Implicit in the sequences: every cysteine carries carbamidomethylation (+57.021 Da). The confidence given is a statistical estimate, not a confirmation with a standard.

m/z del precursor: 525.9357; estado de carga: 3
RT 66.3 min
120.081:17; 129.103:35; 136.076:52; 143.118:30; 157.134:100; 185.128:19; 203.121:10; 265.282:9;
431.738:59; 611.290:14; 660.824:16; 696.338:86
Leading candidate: AIAVEDDWRTFPR
Match probability: 90%
Modifications: none | Chemical formula: C71H106N20O21 | Precursor mass error: +0.7 ppm | Backbone bonds with an ion: 4 of 12 | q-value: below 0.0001 | Species: Streptococcus mutans | Measured neutral mass: 1574.785 Da | Order not fixed by the main ion series: A1-I2, E5-D7, W8-R13
Explained peaks: 431.74 [y6++] | 611.29 [y9++] | 660.82 [y10++] | 696.34 [y11++] | 185.13 [b2] | 157.13 [a2] | 120.08 [imm(F)]

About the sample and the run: The sample was taken from Streptococcus mutans serotype C. Recorded for this sample: material: cytoplasmic membrane; medium: Terleckyj defined medium; genotype: sfp deletion. Digest: trypsin. The instrument used was Q Exactive HF.